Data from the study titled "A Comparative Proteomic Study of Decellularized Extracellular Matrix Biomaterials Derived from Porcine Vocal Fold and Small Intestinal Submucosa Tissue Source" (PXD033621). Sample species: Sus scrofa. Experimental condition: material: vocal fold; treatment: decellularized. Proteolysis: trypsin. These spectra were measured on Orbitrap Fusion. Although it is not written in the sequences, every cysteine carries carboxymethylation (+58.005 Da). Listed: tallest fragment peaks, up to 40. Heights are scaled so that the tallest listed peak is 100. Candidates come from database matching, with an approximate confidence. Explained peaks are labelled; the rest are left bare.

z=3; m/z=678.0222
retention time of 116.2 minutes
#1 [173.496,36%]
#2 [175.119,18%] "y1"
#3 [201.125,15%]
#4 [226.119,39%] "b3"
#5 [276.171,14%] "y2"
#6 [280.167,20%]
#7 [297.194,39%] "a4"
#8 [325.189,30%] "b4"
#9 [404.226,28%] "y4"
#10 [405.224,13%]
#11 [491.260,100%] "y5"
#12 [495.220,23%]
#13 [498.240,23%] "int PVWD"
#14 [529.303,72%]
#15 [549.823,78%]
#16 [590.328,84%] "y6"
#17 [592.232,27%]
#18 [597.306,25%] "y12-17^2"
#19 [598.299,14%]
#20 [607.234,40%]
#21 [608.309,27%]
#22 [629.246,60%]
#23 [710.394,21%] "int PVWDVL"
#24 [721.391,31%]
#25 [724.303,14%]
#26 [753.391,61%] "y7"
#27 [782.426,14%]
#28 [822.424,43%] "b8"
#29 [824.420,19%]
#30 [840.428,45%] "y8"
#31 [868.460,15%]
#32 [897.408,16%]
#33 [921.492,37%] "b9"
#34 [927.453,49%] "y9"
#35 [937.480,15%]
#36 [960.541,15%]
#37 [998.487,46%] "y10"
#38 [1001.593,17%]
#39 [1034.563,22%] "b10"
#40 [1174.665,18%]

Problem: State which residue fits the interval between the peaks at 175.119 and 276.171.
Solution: The peaks are 101.052 apart, matching threonine (T) with residue mass 101.048.

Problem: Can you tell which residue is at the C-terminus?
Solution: Arginine, written R.

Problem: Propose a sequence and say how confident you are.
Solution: GPAVPVWDVLASSYVSGATR
P(correct): 0.99
Other possibilities: none in contention

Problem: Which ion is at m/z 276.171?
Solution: Assignment for m/z 276.171: y2, i.e. the last 2 residues (TR), charge 1+.

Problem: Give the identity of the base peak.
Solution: The annotation at m/z 491.260 is y5, which stands for the last 5 residues (SGATR), charge 1+.

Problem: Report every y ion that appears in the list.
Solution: y1, y2, y4, y5, y6, y7, y8, y9 and y10.

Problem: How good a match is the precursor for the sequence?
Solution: The theoretical m/z is 678.0215, which gives an error of +1.1 ppm.